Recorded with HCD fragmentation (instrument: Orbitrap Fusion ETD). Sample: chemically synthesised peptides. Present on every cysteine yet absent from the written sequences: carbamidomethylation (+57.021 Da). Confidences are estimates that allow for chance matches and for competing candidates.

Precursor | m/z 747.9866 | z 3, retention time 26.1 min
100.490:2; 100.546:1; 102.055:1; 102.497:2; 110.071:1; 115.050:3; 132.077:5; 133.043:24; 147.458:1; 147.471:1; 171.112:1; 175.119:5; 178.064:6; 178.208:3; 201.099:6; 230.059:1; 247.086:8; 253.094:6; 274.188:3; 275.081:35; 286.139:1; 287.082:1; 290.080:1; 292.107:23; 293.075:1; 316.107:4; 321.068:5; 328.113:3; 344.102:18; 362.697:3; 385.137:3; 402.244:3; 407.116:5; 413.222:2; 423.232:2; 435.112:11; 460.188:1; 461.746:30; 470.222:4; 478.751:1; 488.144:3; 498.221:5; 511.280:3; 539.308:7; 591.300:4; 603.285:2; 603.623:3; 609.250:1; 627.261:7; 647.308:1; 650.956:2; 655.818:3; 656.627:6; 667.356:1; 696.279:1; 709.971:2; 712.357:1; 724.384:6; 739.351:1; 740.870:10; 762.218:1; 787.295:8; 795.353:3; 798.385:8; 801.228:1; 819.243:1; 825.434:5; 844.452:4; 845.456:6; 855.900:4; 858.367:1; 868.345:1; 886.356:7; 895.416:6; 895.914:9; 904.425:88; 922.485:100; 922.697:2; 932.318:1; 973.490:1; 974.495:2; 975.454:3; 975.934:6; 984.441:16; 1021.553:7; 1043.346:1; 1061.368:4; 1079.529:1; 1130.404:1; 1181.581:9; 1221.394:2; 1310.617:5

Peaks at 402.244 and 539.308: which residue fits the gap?
The spacing comes out at 137.064. That corresponds to histidine (H), residue mass 137.059.

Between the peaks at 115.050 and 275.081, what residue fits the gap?
Gap of 160.031 observed, consistent with residue mass 160.031 for cysteine (C) with carbamidomethylation.

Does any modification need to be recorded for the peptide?
No, none.

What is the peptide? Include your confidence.
GGCCPDDGLECVPTGQHQVR
Posterior probability: 99%
Also possible: nothing close

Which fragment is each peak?
175.119: y1 | 274.188: y2 | 402.244: y3 | 539.308: y4 | 667.356: y5 | 724.384: y6 | 362.697: y6^2 | 825.434: y7 | 413.222: y7^2 | 922.485: y8 | 461.746: y8^2 | 1021.553: y9 | 511.280: y9^2 | 1181.581: y10 | 591.300: y10^2 | 1310.617: y11 | 655.818: y11^2 | 712.357: y12^2 | 740.870: y13^2 | 798.385: y14^2 | 855.900: y15^2 | 904.425: y16^2 | 984.441: y17^2 | 656.627: y17^3 | 709.971: y18^3 | 115.050: b2 | 275.081: b3 | 435.112: b4 | 762.218: b7 | 819.243: b8 | 932.318: b9 | 1061.368: b10 | 1221.394: b11 | 647.308: y11-NH3^2 | 895.416: y16-H2O^2 | 895.914: y16-NH3^2 | 975.934: y17-NH3^2 | 801.228: b8-H2O | 1043.346: b10-H2O | 247.086: a3 | 407.116: a4 | 171.112: internal GL | 286.139: internal DGL | 290.080: internal EC | 293.075: internal CC-CO | 321.068: internal CC | 328.113: internal PDD | 385.137: internal PDDG | 460.188: internal GLEC | 488.144: internal CPDD | 498.221: internal PDDGL | 627.261: internal PDDGLE | 102.055: imm E | 110.071: imm H | 133.043: imm C(cam)